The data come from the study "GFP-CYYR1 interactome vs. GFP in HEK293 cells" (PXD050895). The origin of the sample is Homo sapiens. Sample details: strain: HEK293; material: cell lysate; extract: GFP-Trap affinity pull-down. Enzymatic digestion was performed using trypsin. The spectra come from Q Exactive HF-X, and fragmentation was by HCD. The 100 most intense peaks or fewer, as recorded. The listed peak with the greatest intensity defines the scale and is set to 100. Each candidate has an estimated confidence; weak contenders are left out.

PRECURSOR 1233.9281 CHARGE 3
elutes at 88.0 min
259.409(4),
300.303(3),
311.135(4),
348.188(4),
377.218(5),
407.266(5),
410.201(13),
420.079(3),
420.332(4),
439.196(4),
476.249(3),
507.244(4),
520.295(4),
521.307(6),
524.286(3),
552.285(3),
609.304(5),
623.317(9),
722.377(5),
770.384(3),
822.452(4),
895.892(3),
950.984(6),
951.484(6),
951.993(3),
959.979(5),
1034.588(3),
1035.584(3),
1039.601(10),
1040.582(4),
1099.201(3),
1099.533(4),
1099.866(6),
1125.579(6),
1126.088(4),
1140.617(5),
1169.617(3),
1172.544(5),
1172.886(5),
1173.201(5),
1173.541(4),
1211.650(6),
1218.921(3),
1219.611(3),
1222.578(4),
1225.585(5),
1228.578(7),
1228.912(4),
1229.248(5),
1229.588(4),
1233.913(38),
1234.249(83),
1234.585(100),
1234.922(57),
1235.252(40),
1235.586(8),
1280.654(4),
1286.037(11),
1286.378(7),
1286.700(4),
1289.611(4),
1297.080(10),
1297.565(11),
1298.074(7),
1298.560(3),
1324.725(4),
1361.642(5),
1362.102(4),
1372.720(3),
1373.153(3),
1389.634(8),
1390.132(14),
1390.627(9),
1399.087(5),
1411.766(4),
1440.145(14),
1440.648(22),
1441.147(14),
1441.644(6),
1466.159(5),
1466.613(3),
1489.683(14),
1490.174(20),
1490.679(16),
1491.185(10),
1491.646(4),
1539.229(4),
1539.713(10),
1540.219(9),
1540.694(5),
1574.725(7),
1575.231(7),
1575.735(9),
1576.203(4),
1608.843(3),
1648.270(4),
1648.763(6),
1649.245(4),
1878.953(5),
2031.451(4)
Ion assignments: 348.188: y3 | 476.249: y4 | 770.384: y6 | 1297.080: y22 2+ | 1389.634: y24 2+ | 1440.145: y25 2+ | 1489.683: y26 2+ | 1574.725: y28 2+ | 1648.270: y29 2+ | 1172.544: y31 3+ | 552.285: b5 | 623.317: b6 | 722.377: b7 | 1539.229: b28 2+ | 524.286: a5 | 1172.886: y31 3+ isotope | 1390.132: y24 2+ isotope | 1390.627: y24 2+ 2nd isotope | 1440.648: y25 2+ isotope | 1441.147: y25 2+ 2nd isotope | 1441.644: y25 2+ 3rd isotope | 1490.174: y26 2+ isotope | 1490.679: y26 2+ 2nd isotope | 1491.185: y26 2+ 3rd isotope | 1575.231: y28 2+ isotope | 1575.735: y28 2+ 2nd isotope | 1648.763: y29 2+ isotope
Match: ALGYFAVVTGKGNSSESIEAIREYEEEFFQNSK (90%)
Modified residues: none
Chemical formula: C165H247N41O56
Calculated monoisotopic mass: 3698.7740 Da
Backbone bonds with an ion: 12 of 32
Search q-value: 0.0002